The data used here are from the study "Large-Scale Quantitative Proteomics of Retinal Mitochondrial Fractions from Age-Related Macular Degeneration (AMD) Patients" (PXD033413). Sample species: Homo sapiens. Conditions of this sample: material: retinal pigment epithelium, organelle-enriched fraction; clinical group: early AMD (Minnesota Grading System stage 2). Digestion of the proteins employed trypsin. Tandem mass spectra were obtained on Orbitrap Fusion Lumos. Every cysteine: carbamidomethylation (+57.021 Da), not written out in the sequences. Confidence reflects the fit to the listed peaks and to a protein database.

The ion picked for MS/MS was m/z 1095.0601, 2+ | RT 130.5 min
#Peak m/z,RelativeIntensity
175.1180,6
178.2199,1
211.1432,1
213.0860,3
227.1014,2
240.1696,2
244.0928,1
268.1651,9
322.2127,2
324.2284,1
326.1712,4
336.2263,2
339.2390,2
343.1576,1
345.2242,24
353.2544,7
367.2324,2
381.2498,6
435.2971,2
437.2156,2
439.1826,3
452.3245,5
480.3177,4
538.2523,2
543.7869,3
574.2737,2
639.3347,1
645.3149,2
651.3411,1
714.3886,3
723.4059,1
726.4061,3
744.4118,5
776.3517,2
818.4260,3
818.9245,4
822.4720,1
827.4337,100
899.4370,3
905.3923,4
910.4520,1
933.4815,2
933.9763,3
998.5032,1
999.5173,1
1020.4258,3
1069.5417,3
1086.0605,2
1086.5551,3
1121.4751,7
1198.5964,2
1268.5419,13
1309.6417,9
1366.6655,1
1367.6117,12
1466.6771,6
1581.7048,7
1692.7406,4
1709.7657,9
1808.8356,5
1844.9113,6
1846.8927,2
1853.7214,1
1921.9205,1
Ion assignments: 175.1180 = y1, 211.1432 = int LP, 213.0860 = int PD, 227.1014 = int PE, 244.0928 = int QD, 326.1712 = int LPD, 345.2242 = y3, 439.1826 = int PDPE, 538.2523 = int PDPEV, 543.7869 = y10 2+, 639.3347 = int PEVLEA, 714.3886 = y13 2+, 726.4061 = y6-H2O, 744.4118 = y6, 818.4260 = y15-H2O 2+, 818.9245 = y15-NH3 2+, 827.4337 = y15 2+, 899.4370 = y8-NH3, 933.4815 = y17 2+, 933.9763 = y17 2+ 13C, 998.5032 = y9-NH3, 1069.5417 = y10-NH3, 1086.0605 = prec-H2O 2+, 1086.5551 = y10, 1198.5964 = y11-NH3, 1844.9113 = b17
Rank 1: (pyro)-QVLPDPEVLEAVGDRQDGLR - 90%
Chemical formula: C94H153N27O33 | Precursor mass error: -3.1 ppm | Matched intensity: 57% | Backbone bonds with an ion: 7 of 19 | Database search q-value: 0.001 | Precursor neutral mass: 2188.106 Da
Probably co-isolated: GPLLVQDVVFTDEMAHFDR (2+, m/z 1095.04): 268.1651 = b3, 381.2498 = b4, 437.2156 = y3, 480.3177 = b5, 574.2737 = y4, 645.3149 = y5, 723.4059 = b7, 776.3517 = y6, 822.4720 = b8, 905.3923 = y7, 1020.4258 = y8, 1121.4751 = y9, 1268.5419 = y10, 1367.6117 = y11, 1466.6771 = y12, 1581.7048 = y13, 1709.7657 = y14, 1808.8356 = y15, 1921.9205 = y16